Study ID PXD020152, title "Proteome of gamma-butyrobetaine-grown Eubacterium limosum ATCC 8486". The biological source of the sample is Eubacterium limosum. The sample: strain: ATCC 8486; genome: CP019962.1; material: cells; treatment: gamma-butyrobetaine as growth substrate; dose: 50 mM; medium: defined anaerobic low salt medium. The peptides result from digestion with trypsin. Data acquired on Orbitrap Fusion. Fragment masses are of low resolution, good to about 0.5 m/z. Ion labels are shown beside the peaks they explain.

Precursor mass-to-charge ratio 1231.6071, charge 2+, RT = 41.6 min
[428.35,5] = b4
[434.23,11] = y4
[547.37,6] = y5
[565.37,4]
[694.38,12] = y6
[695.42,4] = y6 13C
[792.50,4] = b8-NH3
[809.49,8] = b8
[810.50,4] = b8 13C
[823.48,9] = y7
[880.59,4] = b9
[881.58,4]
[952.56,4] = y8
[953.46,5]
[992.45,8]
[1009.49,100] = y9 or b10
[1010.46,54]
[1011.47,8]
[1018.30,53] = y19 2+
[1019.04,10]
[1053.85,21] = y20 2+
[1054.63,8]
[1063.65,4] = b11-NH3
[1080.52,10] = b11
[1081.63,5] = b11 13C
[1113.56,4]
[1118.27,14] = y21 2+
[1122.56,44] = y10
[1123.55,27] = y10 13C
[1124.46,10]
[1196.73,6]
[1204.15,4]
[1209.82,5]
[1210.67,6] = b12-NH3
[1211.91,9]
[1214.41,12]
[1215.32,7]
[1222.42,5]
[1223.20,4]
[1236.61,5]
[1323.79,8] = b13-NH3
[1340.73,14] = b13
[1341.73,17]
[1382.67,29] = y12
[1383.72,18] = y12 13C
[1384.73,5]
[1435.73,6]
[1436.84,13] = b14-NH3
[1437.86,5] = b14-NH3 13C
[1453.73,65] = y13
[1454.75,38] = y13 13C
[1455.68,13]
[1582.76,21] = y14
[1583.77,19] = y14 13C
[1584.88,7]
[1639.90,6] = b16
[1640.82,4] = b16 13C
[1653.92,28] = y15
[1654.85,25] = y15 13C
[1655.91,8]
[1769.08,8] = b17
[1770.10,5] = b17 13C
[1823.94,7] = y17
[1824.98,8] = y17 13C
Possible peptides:
  VQEAPNGLAEAFIIGEEFIGDDK, probability 99%
Modifications: none
Chemical formula: C110H168N26O38
Calculated monoisotopic mass: 2461.2013 Da
Precursor mass error: -0.7 ppm
Backbone bonds with an ion: 14 of 22
Taxon: Eubacterium limosum
Measured neutral mass: 2461.200 Da
Order not fixed by the main ion series: V1-Q2, P5-N6, G7-L8, F12-I13, I14-G15, G20-K23